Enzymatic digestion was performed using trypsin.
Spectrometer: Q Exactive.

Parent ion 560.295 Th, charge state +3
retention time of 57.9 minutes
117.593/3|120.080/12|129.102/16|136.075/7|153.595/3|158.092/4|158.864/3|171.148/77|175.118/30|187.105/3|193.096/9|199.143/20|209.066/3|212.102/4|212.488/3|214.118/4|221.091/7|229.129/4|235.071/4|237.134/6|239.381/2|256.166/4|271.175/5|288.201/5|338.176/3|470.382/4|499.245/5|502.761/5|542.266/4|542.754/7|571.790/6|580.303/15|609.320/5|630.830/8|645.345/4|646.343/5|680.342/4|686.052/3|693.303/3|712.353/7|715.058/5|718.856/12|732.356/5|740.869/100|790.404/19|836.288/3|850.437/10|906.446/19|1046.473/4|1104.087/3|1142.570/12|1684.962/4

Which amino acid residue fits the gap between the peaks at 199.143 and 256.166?
Gap 57.023: glycine (G), residue mass 57.021.

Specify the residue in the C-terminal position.
R = arginine.

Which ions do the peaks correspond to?
immonium F (120.080) | immonium Y (136.075) | y1-NH3 (158.092) | a2 (171.148) | y1 (175.118) | internal GY-CO (193.096) | b2 (199.143) | internal GY (221.091) | b3 (256.166) | y2-NH3 (271.175) | y2 (288.201) | y10-NH3^2 (571.790) | y10^2 (580.303) | y11^2 (630.830) | y12^2 (712.353) | y13-NH3^2 (732.356) | y13^2 (740.869) | y14^2 (790.404) | y8 (906.446) | y10-NH3 (1142.570)

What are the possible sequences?
* VVGYTPRPEGMGFLR (confidence 0.99)

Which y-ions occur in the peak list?
y1, y2, y8, y10, y11, y12, y13 and y14.

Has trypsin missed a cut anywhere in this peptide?
Zero missed sites.